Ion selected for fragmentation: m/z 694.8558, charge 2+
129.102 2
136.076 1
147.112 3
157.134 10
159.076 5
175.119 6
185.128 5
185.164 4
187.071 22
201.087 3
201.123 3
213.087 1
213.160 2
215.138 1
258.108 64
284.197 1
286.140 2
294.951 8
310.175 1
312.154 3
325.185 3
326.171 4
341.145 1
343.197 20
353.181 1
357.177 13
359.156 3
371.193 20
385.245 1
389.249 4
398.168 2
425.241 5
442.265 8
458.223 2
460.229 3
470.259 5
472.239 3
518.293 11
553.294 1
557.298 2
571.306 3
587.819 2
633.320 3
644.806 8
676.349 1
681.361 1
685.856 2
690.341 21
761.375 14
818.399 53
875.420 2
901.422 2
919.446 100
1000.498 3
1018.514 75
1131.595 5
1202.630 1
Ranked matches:
  GEAIVTGAGDETLR [very high, 99%]
Molecular formula: C57H97N17O23
Bonds covered: 11 of 13
From protein: Fizzy-related protein homolog (FZR1, Q9UM11)
Position in protein: 455-468
Species: Homo sapiens
Order taken from the database: G1-E2, T12-L13
Peak identities:
157.134	AI-CO internal
159.076	a(2)
175.119	y(1)
185.128	AI internal
185.164	IV-CO internal
187.071	b(2)
201.087	EA internal
201.123	VT internal
213.160	IV internal
215.138	TL internal
258.108	b(3)
284.197	AIV internal
343.197	a(4)
353.181	b(4)-H2O
371.193	b(4)
385.245	AIVT internal
389.249	y(3)
442.265	a(5)
460.229	y(9)++
470.259	b(5)
518.293	y(4)
553.294	b(6)-H2O
557.298	y(11)-H2O++
571.306	b(6)
633.320	y(5)
681.361	b(8)-H2O
685.856	prec-H2O++
690.341	y(6)
761.375	y(7)
818.399	y(8)
919.446	y(9)
1000.498	y(10)-H2O
1018.514	y(10)
1131.595	y(11)
1202.630	y(12)

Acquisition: Biological source: Homo sapiens. Dissociation method: HCD.